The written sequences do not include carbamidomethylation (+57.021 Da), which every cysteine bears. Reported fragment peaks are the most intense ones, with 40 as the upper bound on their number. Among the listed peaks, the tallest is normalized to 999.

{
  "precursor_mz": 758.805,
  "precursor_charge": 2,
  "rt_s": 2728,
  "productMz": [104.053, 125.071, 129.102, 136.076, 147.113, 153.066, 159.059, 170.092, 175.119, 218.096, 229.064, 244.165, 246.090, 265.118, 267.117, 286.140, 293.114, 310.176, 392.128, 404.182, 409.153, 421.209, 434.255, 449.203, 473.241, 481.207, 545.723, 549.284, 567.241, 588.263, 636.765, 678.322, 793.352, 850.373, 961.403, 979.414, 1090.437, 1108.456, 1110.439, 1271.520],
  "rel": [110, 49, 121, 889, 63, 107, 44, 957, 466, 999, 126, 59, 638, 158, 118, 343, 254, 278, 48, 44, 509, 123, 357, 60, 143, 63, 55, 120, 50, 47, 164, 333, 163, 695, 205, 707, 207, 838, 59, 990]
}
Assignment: NMYEEGDEDMKR
Certainty: 99%
Modified residues: none
Molecular formula: C60H93N17O25S2
Intensity explained: 76%
Bonds covered: 9 of 11
Identified fragments: y1 175.119; y3 434.255; y4 549.284; y5 678.322; y6 793.352; y7 850.373; y8 979.414; y9 1108.456; y10 1271.520; b2 246.090; b3 409.153; y8-H2O 961.403; y8-H2O(2+) 481.207; y9-H2O 1090.437; y9-H2O(2+) 545.723; b2-NH3 229.064; b3-NH3 392.128; a2 218.096; internal YE-CO 265.118; internal YE 293.114; Imm-M 104.053; Imm-Y 136.076

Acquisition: Protein cleavage by trypsin. Spectra from Q Exactive.